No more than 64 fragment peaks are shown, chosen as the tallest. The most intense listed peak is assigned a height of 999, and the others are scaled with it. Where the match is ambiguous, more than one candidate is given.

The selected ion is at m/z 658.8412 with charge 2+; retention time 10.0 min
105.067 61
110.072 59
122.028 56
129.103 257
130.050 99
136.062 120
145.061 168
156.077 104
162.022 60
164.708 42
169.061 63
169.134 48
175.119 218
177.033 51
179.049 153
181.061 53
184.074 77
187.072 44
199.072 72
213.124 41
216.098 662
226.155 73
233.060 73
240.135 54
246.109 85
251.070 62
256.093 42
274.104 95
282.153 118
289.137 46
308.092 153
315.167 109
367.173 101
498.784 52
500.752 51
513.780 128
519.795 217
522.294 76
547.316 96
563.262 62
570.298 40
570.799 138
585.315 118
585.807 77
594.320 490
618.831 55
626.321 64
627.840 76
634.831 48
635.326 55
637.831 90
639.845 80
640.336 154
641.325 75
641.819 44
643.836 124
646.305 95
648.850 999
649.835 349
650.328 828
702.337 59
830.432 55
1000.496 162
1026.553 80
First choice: (+42.01)-SGSPVKRQRME (0.99)
Mods: acetylation on the N-terminus | Chemical formula: C53H93N19O18S | Theoretical neutral mass: 1315.6667 Da | Share of listed intensity explained: 35% | Bond coverage: 6 of 10 | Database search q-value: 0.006 | Source protein: Transaldolase (Taldo1, Q93092) | Protein positions: 2-12 | Species: Mus musculus | Precursor neutral mass: 1315.668 Da | Residues the ladder does not order: P4-R7, Q8-R9
Annotated peaks: b1 (130.050), b2-H2O (169.061), b2 (187.072), a3 (246.109), b3-H2O (256.093), b3 (274.104), y8-NH3 2+ (513.780), b9 2+ (519.795), y8 2+ (522.294), y4 (563.262), b10 2+ (585.315), y10-NH3 2+ (585.807), y10 2+ (594.320), prec-H2O 2+ (649.835), prec-NH3 2+ (650.328), y5-NH3 (702.337), y6-NH3 (830.432), y8-NH3 (1026.553)

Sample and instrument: The sample was prepared from Mus musculus. The peptides were analyzed without enzymatic digestion. Fragmentation type: HCD.